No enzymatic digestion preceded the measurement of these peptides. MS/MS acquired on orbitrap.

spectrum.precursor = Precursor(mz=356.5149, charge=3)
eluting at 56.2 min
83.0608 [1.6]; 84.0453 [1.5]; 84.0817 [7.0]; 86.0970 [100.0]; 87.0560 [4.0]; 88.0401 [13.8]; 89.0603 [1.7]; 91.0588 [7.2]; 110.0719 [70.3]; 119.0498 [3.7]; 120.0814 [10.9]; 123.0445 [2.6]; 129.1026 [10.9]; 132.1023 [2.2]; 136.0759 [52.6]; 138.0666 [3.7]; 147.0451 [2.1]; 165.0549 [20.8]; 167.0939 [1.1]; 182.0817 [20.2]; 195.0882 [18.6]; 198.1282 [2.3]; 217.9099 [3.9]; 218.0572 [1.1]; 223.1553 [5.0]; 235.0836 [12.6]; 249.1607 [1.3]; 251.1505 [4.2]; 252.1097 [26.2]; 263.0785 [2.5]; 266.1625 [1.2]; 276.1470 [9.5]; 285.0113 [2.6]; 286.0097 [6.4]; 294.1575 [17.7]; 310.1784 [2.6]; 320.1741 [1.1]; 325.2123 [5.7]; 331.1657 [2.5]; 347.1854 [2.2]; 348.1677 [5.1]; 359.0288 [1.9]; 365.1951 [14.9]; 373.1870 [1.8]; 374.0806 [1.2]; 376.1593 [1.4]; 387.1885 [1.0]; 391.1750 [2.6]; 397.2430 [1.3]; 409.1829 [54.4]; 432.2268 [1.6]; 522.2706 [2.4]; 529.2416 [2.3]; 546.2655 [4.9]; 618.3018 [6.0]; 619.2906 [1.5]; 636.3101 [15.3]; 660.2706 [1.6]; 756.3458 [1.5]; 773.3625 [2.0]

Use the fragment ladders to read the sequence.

The precursor m/z of 356.5149 at charge 3+ translates to a neutral mass of 1066.523 Da.

y ladder as read from the C-terminus, with water plus a proton (19.018) as the base:
y1 182.0817: +163.0639 = Y
y3 432.2268: +250.1451 = possibly H + L/I
y4 546.2655: +114.0387 = N
Last y -> MH+ (whole peptide): 521.26 = a gap, not read here

b-ion ladder, read starting at the N-terminus, from a single proton (1.007):
b2 195.0882: +194.0809 = possibly G + H
b3 294.1575: +99.0693 = V
b4 409.1829: +115.0254 = D
b5 522.2706: +113.0877 = L/I
b6 636.3101: +114.0395 = N
b7 773.3625: +137.0524 = H
Between the last b ion and the whole peptide (MH+ - H2O): 276.16 = possibly L/I + Y

Given the precursor mass, the b ion at 773.3625 and the y ion at 182.0817 break bonds that are 113.09 apart: L/I

These singly charged ions give only part of the sequence: <gap 194.0809>VDLNHLY. L = Leu or Ile.

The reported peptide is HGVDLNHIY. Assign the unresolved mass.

Gap 194.0809 -> HG (194.080)
Whole peptide: calculated 1066.520 Da, measured 1066.523.

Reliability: 0.99
Fragment assignments:
- 86.0970: Imm-L/I
- 87.0560: Imm-N
- 88.0401: Imm-D
- 110.0719: Imm-H
- 136.0759: Imm-Y
- 167.0939: a2
- 182.0817: y1
- 195.0882: b2
- 223.1553: internal HI-CO
- 251.1505: internal HI
- 252.1097: internal NH
- 266.1625: a3
- 276.1470: b3-H2O
- 294.1575: b3
- 365.1951: internal LNH
- 387.1885: b7²⁺
- 391.1750: b4-H2O
- 409.1829: b4
- 432.2268: y3
- 522.2706: b5
- 529.2416: y4-NH3
- 546.2655: y4
- 618.3018: b6-H2O
- 619.2906: b6-NH3
- 636.3101: b6
- 756.3458: b7-NH3
- 773.3625: b7